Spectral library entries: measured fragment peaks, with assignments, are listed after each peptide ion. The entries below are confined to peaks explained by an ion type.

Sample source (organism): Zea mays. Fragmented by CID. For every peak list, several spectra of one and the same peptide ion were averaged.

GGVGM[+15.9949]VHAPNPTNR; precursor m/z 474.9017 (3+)
390.200: 15% <y3>, 400.153: 6% <b5-H2O>,
427.187: 6% <NPTN internal>, 487.254: 51% <y4>,
503.259: 6% <y9^2>, 558.765: 7% <b12-H2O^2>,
567.762: 7% <b12^2>, 573.288: 18% <y11-CH4SO^2>,
590.295: 8% <b7-CH4SO>, 605.282: 26% <y11^2>,
636.278: 5% <b7-H2O>, 681.324: 18% <y6-NH3>,
698.345: 100% <y6>, 769.384: 45% <y7>,
906.443: 17% <y8>
Match probability: 99%

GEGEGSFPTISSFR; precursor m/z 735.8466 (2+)
345.134: 5% <a4>, 355.119: 6% <b4-H2O>,
373.129: 8% <b4>, 404.216: 4% <y7^2>,
409.213: 5% <y3>, 496.244: 18% <y4>,
499.171: 7% <b6-H2O>, 517.182: 8% <b6>,
609.326: 7% <y5>, 636.255: 9% <a7>,
642.804: 6% <y12^2>, 646.238: 18% <b7-H2O>,
664.247: 15% <b7>, 710.374: 8% <y6>,
726.830: 13% <prec-H2O^2>, 727.331: 13% <prec-H2O^2 isotope>,
807.424: 100% <y7>, 954.491: 25% <y8>,
957.423: 3% <b10-H2O>, 975.429: 4% <b10>,
1041.523: 11% <y9>, 1098.542: 20% <y10>,
1284.613: 3% <y12>
Match probability: 99%